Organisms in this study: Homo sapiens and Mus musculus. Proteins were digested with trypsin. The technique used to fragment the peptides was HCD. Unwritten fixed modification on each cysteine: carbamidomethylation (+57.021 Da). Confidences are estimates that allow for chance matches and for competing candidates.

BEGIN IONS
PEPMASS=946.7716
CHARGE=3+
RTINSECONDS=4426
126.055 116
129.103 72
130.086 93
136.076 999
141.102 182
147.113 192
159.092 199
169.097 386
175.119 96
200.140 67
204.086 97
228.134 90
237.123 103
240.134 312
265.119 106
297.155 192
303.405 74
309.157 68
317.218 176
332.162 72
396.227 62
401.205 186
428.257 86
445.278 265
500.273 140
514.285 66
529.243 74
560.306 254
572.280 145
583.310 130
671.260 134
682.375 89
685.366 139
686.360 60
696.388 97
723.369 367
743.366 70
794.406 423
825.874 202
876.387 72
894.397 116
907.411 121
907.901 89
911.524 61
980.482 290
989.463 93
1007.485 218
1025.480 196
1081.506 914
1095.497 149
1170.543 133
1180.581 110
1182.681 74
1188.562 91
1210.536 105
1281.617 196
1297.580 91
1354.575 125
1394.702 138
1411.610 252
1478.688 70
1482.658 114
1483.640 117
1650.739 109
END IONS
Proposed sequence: YTYGPGATTIYPAAGGSDDWAYDQGIK
Estimated probability: 0.99
Chemical formula: C129H180N30O43 | Precursor mass error: +3.8 ppm | Bond coverage: 16 of 26 | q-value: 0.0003 | Protein match: Carboxypeptidase B (Cpb1, B2RS76) | Organism: Mus musculus
Peak assignments: {"y1-H2O": 129.103, "y1-NH3": 130.086, "Imm-Y": 136.076, "internal PA-CO": 141.102, "y1": 147.113, "Imm-W": 159.092, "internal PA": 169.097, "a2": 237.123, "internal PAA": 240.134, "b2": 265.119, "internal PAAG": 297.155, "y3": 317.218, "internal YPA": 332.162, "y4-NH3": 428.257, "y4": 445.278, "y5": 560.306, "y6": 723.369, "y7": 794.406, "y16^2": 825.874, "b9-H2O": 894.397, "y17^2": 907.411, "y8": 980.482, "b10-H2O": 1007.485, "b10": 1025.480, "y9": 1095.497, "b11-H2O": 1170.543, "b11": 1188.562, "y10": 1210.536, "y11": 1297.580, "y12": 1354.575, "y13": 1411.610, "y14": 1482.658, "y16": 1650.739}